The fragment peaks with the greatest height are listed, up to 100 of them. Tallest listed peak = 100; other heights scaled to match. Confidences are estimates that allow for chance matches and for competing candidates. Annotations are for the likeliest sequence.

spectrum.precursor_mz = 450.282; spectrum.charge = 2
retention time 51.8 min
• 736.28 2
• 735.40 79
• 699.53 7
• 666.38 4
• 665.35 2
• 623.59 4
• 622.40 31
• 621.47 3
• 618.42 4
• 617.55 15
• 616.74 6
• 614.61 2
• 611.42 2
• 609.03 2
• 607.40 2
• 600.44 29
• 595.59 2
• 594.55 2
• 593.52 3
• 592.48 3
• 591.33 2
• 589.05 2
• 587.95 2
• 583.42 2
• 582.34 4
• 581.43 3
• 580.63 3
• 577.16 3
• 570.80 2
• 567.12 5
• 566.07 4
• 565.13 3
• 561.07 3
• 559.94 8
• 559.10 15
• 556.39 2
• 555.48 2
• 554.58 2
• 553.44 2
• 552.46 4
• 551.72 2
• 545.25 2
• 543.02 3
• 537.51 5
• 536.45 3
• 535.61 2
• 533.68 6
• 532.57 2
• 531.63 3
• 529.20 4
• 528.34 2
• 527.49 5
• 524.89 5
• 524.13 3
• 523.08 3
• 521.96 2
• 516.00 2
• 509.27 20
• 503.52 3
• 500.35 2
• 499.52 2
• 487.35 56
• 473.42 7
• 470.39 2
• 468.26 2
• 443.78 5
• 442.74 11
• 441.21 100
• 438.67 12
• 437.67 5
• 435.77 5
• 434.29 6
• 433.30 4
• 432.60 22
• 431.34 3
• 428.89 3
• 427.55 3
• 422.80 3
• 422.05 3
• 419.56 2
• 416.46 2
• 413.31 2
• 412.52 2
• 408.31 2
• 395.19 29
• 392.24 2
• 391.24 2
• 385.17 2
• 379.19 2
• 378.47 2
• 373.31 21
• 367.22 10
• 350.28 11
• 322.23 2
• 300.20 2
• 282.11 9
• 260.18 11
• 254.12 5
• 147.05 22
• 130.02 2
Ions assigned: 147.05 is y1 +K, 260.18 is y2 +L, 373.31 is y3 +I, 487.35 is y4 +N, 600.44 is y5 +L, 699.53 is y6 +V, 350.28 is y6 2+, 282.11 is b3-H2O, 395.19 is b4-H2O, 509.27 is b5-H2O, 622.40 is b6-H2O, 735.40 is b7-H2O, 441.21 is p-H2O 2+, 623.59 is b6-H2O 13C, 736.28 is b7-H2O 13C
Plausible peptides: {"EAVLNILK": "99%"}
Calculated monoisotopic mass: 898.5488 Da; Matched intensity: 57%; Precursor neutral mass: 898.549 Da

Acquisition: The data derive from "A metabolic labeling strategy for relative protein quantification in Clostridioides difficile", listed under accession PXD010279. This one is from Clostridioides difficile 630. Recorded for this sample: strain: 630Δerm; material: cells; extract: cytosolic protein fraction; medium: brain heart infusion (BHI) complex medium; time: late exponential phase; internal standard: 15N-labelled cells grown on 15N-CDCM. The peptides result from digestion with trypsin. Spectra were recorded on LTQ Orbitrap Velos using CID fragmentation. Fragment tolerance: 0.5 m/z.